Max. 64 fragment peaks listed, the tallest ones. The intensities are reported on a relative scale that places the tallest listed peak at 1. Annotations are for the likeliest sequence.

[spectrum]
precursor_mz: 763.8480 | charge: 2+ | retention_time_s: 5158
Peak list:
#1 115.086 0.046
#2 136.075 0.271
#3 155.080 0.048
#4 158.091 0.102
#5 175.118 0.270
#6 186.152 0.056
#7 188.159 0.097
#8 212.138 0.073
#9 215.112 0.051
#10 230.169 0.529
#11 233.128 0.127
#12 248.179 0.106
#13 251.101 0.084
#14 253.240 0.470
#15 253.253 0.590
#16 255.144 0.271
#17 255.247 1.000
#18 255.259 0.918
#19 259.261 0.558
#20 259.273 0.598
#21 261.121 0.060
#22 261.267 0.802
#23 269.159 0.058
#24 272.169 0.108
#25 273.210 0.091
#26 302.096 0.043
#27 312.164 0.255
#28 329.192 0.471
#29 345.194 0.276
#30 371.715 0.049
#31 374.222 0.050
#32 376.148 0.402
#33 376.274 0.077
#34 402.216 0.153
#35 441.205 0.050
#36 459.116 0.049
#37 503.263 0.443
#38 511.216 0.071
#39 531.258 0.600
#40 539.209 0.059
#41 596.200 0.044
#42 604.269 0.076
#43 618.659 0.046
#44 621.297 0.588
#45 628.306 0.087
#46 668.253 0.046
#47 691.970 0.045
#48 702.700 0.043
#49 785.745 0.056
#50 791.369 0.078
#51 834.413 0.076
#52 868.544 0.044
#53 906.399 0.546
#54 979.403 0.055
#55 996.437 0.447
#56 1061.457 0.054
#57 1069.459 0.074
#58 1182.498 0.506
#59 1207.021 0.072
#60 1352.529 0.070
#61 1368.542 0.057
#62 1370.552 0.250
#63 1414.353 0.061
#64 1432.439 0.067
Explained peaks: [(136.075, "imm Y"), (155.080, "int. GP"), (158.091, "y1-NH3"), (175.118, "y1"), (230.169, "intact tag"), (233.128, "int. PY-CO"), (255.144, "y2-NH3"), (261.121, "int. PY"), (272.169, "y2"), (312.164, "y3-NH3"), (329.192, "y3"), (345.194, "b1"), (374.222, "a2"), (376.148, "int. PYD"), (402.216, "b2"), (441.205, "y4-NH3"), (503.263, "a3"), (531.258, "b3"), (539.209, "int. PYDY"), (604.269, "y5-NH3"), (621.297, "y5"), (628.306, "b4"), (668.253, "int. PYDYE"), (791.369, "b5"), (906.399, "b6"), (979.403, "y8-NH3"), (996.437, "y8"), (1069.459, "b7"), (1182.498, "y10")]
Proposed peptide: (+229.16)-N(+0.98)GEPYDYEGPR
Confidence in the match: 0.99
Modified residues: a TMT 6/10/11-plex tag on the N-terminus and deamidation on N1
Calculated mass: 1525.6888 Da
Explained intensity: 51%
Source protein: Protein disulfide-isomerase (MGAL_10B042352, A0A8B6BL85)
Observed mass: 1525.681 Da
Residues the ladder does not order: none

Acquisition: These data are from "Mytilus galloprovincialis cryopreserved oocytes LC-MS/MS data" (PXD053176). The sample material stems from Mytilus galloprovincialis. Conditions of this sample: material: oocytes; multiplexed conditions: seawater control, DMSO 1.5 M, ethylene glycol 1.5 M, each cryoprotectant with flash freezing or monitored slow freezing; fraction: 1. Cleaved with trypsin. Instrument used: LTQ Orbitrap Elite.